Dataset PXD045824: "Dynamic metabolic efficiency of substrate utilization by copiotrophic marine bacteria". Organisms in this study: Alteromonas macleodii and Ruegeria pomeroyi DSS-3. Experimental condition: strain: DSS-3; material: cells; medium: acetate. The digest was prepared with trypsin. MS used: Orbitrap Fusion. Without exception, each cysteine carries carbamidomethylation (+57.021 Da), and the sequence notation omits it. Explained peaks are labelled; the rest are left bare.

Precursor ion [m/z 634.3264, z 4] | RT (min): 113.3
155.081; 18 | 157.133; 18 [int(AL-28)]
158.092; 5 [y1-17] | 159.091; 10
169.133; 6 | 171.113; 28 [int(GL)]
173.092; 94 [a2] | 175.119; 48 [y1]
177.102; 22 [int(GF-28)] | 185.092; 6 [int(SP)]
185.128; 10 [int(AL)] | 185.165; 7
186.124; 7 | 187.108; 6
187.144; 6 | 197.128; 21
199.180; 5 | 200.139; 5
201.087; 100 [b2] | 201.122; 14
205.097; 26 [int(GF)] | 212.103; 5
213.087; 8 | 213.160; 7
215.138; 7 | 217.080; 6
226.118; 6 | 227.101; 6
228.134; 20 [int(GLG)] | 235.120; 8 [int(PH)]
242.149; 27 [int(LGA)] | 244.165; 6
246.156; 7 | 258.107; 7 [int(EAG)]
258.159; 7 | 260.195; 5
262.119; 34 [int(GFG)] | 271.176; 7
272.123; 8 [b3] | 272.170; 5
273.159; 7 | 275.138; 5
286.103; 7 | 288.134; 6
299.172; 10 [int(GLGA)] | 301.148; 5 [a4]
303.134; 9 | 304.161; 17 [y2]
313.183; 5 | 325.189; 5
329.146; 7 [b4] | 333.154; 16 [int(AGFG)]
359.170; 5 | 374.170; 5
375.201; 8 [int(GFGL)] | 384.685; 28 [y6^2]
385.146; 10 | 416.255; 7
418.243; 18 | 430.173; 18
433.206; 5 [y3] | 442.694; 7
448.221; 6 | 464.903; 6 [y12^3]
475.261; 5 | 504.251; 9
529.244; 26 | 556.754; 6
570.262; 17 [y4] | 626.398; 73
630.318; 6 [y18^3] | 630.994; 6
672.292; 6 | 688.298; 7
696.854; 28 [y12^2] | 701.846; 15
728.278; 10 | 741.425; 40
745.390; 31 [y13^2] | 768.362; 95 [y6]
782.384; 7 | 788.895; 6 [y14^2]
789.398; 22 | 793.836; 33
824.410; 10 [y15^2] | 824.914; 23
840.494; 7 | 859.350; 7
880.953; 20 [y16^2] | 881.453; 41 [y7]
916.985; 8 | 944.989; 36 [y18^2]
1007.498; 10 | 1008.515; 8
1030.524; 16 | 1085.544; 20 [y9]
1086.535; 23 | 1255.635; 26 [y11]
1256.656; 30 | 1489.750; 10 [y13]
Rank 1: AEAGFGLGALASPHGLGFLPTHEER
Conf.: favoured
Also possible: AEAGFGLGALASPHGLGFIPTHEER - outside chance
These differ only by I and L, which have the same mass.
Neutral mass: 2533.276 Da